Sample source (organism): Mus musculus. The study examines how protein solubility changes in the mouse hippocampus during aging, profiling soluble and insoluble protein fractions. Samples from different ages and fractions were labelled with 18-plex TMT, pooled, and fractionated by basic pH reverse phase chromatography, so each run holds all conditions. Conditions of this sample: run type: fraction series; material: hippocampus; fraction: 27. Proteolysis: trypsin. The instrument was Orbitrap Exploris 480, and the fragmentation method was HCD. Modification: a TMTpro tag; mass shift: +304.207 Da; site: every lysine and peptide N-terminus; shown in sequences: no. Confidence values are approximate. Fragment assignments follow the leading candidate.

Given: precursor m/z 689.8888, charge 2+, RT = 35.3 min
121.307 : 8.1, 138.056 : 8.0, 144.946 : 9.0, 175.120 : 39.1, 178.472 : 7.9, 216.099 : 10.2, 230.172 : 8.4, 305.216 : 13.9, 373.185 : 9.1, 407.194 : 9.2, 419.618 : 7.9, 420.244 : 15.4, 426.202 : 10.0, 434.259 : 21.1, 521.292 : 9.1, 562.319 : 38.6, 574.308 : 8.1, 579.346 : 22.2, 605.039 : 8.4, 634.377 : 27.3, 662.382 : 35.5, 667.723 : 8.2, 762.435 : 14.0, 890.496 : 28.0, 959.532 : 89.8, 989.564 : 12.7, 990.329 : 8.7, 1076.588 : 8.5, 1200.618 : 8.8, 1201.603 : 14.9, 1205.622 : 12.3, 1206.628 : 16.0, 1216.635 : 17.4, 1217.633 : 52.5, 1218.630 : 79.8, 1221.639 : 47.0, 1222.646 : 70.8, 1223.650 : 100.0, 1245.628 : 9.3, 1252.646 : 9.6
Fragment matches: y1 (175.120); cleaved tag (305.216); y3-NH3 (373.185); b1 (420.244); b2 (521.292); b3 (634.377); b4 (762.435); b5 (890.496); y8 (959.532); b6 (989.564); b7 (1076.588)
Top candidate: DTIQQVSQR
Probability: 99%
PTMs: only the fixed ones
Molecular formula: C51[13C]7H100N16[15N]2O20
Mass error: +6.8 ppm
Backbone bonds with an ion: 8 of 8
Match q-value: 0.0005
Stretches of unproven order: none